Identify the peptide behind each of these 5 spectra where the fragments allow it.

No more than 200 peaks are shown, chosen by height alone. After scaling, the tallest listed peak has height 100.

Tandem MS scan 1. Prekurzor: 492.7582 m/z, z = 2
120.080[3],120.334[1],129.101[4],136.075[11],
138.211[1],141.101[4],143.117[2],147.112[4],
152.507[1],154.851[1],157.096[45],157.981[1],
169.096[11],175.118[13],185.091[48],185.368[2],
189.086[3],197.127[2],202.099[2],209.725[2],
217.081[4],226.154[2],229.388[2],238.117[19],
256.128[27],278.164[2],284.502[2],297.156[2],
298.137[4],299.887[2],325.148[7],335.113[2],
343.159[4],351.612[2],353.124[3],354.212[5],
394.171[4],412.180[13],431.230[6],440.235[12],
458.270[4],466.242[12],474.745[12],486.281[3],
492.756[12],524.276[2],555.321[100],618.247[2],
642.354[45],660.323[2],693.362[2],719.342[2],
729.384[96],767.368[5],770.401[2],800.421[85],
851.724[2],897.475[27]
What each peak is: int. PA-28 = 141.10, a2 = 157.10, int. PA = 169.10, y1 = 175.12, b2 = 185.09, int. PV = 197.13, b3-18 = 238.12, b3 = 256.13, y5^2+ = 278.16, b4-18 = 325.15, b4 = 343.16, y3-17 = 354.21, b5-18 = 412.18, y9-18^2+ = 440.24, y4 = 458.27, precursor^2+ = 492.76, y5 = 555.32, y6 = 642.35, y7 = 729.38, y8 = 800.42, y9 = 897.48
Best hit: SPASSPSPVR
Confidence in the match: 99%
Modified residues: none

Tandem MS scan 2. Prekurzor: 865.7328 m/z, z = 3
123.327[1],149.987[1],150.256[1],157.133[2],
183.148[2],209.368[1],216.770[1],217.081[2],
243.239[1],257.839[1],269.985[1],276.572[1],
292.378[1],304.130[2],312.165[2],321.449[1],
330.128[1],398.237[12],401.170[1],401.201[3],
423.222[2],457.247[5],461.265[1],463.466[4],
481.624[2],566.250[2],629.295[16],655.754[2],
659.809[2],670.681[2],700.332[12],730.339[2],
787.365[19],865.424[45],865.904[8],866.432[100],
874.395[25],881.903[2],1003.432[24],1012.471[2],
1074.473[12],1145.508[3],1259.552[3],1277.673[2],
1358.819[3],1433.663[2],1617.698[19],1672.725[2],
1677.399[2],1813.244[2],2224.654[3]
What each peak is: a2 = 157.13, int. SE = 217.08, y3-17 = 312.17, b4 = 401.20, y5 = 457.25, y7 = 629.30, y8 = 700.33, y9 = 787.37, y10 = 874.40, y11 = 1003.43, y12 = 1074.47, y13 = 1145.51, y14 = 1259.55
Best hit: ALSELAM(+15.99)DSSTTLNAAESSAGDGAGPR
Confidence in the match: 90%
Modified residues: oxidation on M7

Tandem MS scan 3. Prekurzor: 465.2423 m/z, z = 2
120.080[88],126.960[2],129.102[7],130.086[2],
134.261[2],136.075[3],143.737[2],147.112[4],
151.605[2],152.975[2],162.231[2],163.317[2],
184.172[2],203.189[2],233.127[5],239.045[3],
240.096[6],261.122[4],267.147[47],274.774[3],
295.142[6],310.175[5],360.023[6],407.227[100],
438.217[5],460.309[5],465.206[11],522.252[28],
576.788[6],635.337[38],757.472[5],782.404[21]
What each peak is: immonium F = 120.08, y1-18 = 129.10, y1-17 = 130.09, immonium Y = 136.08, y1 = 147.11, int. PY-28 = 233.13, int. PY = 261.12, a2 = 267.15, b2 = 295.14, y2 = 310.18, y3 = 407.23, y4 = 522.25, y5 = 635.34, y6 = 782.40
Best hit: FFIDPYK
Confidence in the match: 99%
Modified residues: none

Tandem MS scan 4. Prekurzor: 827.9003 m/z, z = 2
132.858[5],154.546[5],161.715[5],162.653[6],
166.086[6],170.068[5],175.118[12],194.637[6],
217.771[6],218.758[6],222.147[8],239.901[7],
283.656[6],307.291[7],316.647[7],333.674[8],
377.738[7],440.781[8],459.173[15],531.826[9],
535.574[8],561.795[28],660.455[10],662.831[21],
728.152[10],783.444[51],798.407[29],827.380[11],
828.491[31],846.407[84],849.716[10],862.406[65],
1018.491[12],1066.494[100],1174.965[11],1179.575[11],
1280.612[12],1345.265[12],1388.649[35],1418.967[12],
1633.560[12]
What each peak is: y1 = 175.12, y7 = 846.41, y9 = 1066.49, y10 = 1179.58, y11 = 1280.61
Best hit: VM(+15.99)QTLGYPLTMNDR
Confidence in the match: 90%
Modified residues: oxidation on M2

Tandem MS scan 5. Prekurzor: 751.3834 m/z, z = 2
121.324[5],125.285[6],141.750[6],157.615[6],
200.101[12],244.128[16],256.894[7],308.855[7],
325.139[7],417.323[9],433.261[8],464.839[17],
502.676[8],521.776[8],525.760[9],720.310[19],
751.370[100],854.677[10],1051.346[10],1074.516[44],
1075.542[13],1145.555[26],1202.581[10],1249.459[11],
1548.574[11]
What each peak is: b3 = 244.13, y10 = 1074.52, y11 = 1145.56
Best hit: SGVLAGEGADQIQTR
Confidence in the match: 60%
Lower-ranked matches: another sequence or form (prob. 40%)

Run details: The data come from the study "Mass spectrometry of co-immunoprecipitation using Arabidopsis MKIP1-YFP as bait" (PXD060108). Taxonomy: Arabidopsis thaliana. The peptides come from proteins digested with trypsin. Acquired on Q Exactive. Note that fragments of known charge are reported as if singly charged.